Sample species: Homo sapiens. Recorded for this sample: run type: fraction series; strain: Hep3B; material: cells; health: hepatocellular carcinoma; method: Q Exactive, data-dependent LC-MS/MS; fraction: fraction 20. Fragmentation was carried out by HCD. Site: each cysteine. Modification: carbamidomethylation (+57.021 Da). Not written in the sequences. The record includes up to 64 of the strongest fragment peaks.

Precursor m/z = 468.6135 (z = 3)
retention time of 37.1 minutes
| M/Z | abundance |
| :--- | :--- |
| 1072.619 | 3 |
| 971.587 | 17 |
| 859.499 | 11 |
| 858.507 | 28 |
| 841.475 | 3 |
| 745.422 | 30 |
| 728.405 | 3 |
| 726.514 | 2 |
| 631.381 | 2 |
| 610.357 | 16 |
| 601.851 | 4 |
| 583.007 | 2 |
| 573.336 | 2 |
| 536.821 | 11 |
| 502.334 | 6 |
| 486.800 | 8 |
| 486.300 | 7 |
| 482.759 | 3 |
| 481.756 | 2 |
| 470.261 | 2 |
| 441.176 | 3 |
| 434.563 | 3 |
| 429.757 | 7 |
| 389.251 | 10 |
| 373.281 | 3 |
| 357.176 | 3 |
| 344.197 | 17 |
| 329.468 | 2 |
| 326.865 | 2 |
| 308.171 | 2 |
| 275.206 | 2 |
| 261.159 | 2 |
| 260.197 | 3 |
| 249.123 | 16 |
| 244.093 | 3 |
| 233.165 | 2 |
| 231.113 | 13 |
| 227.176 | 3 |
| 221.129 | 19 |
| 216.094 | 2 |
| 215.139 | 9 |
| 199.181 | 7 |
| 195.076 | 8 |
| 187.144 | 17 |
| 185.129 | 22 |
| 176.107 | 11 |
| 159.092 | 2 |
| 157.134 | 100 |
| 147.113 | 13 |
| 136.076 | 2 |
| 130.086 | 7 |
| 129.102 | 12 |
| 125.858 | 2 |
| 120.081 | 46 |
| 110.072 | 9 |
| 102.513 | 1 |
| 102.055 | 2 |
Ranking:
#1 AIFTLINEINKK [almost certain, 99%]
Modifications: none
Precursor error: +0.2 ppm
Share of listed intensity explained: 83%
Observed mass: 1402.819 Da
Order not fixed by the main ion series: A1-I2
Fragment matches: 102.055 imm(E) | 120.081 imm(F) | 129.102 y1-H2O | 130.086 y1-NH3 | 147.113 y1 | 157.134 a2 | 185.129 b2 | 187.144 internal TL-CO | 199.181 internal LI-CO | 215.139 internal TL | 221.129 internal FT-CO | 227.176 internal LI | 231.113 internal FT-H2O | 233.165 internal IF-CO | 244.093 internal NE | 249.123 internal FT | 261.159 internal IF | 275.206 y2 | 357.176 internal INE | 389.251 y3 | 429.757 y7²⁺ | 470.261 internal LINE | 486.300 y8²⁺ | 486.800 y8²⁺+i | 502.334 y4 | 536.821 y9²⁺ | 601.851 y10-NH3²⁺ | 610.357 y10²⁺ | 631.381 y5 | 728.405 y6-NH3 | 745.422 y6 | 841.475 y7-NH3 | 858.507 y7 | 971.587 y8 | 1072.619 y9